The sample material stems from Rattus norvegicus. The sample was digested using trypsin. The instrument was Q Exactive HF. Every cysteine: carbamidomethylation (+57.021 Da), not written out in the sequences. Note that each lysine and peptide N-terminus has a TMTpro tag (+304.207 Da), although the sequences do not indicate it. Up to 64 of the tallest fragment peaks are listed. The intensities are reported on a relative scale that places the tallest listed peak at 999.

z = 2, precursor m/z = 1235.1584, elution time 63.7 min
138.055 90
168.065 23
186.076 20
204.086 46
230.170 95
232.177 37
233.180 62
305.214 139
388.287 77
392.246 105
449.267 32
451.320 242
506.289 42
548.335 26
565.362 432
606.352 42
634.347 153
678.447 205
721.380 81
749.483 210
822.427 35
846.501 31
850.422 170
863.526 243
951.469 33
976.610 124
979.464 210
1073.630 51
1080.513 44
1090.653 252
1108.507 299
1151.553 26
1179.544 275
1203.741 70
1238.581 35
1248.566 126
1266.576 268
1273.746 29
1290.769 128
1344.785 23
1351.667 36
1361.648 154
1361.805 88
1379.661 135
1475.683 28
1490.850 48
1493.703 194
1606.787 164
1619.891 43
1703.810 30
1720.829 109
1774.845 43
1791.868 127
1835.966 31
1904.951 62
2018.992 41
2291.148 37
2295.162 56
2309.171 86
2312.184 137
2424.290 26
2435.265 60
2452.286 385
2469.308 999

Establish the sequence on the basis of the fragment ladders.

From precursor m/z 1235.1584 and charge 2+, the neutral mass comes to 2468.302 Da.

y ladder from the C-terminus, baseline water + proton = 19.018:
y1 451.320: +432.302 = K(+304.21)
y2 565.362: +114.042 = N
y3 678.447: +113.085 = L/I
y4 749.483: +71.036 = A
y5 863.526: +114.043 = N
y6 976.610: +113.084 = L/I
y7 1090.653: +114.043 = N
y8 1203.741: +113.088 = L/I
y9 1290.769: +87.028 = S
y10 1361.805: +71.036 = A
y11 1490.850: +129.045 = E
y12 1619.891: +129.041 = E
y14 1835.966: +216.075 = possibly D + T, or E + S (order not shown)
Interval from the last y ion to the full peptide (MH+): 633.34 = an unread stretch

b series (read from the N-terminus; start 1.007, a proton):
b1 392.246: +391.239 = S with the terminal +304.21
b2 449.267: +57.021 = G
b3 506.289: +57.022 = G
b4 634.347: +128.058 = Q
b5 721.380: +87.033 = S
b6 850.422: +129.042 = E
b7 979.464: +129.042 = E
b8 1108.507: +129.043 = E
b9 1179.544: +71.037 = A
b10 1266.576: +87.032 = S
b11 1379.661: +113.085 = L/I
b12 1493.703: +114.042 = N
b13 1606.787: +113.084 = L/I
b14 1720.829: +114.042 = N
b15 1791.868: +71.039 = A
b16 1904.951: +113.083 = L/I
b17 2018.992: +114.041 = N
Beyond the last b ion, up to the whole peptide (MH+, less water): 432.31 = K(+304.21)

Assigned peptide SGGQSEEEASINLNAINK, theoretical mass 2468.300 Da. The mass differences alone cannot distinguish L from I.

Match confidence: 99%
Annotation:
m/z 305.214: whole tag
m/z 392.246: b1
m/z 449.267: b2
m/z 451.320: y1
m/z 506.289: b3
m/z 548.335: y2-NH3
m/z 565.362: y2
m/z 606.352: a4
m/z 634.347: b4
m/z 678.447: y3
m/z 721.380: b5
m/z 749.483: y4
m/z 822.427: a6
m/z 846.501: y5-NH3
m/z 850.422: b6
m/z 863.526: y5
m/z 951.469: a7
m/z 976.610: y6
m/z 979.464: b7
m/z 1073.630: y7-NH3
m/z 1080.513: a8
m/z 1090.653: y7
m/z 1108.507: b8
m/z 1151.553: a9
m/z 1179.544: b9
m/z 1203.741: y8
m/z 1238.581: a10
m/z 1248.566: b10-H2O
m/z 1266.576: b10
m/z 1273.746: y9-NH3
m/z 1290.769: y9
m/z 1344.785: y10-NH3
m/z 1351.667: a11
m/z 1361.648: b11-H2O
m/z 1361.805: y10
m/z 1379.661: b11
m/z 1475.683: b12-H2O
m/z 1490.850: y11
m/z 1493.703: b12
m/z 1606.787: b13
m/z 1619.891: y12
m/z 1703.810: b14-NH3
m/z 1720.829: b14
m/z 1774.845: b15-NH3
m/z 1791.868: b15
m/z 1835.966: y14
m/z 1904.951: b16
m/z 2018.992: b17
m/z 2469.308: prec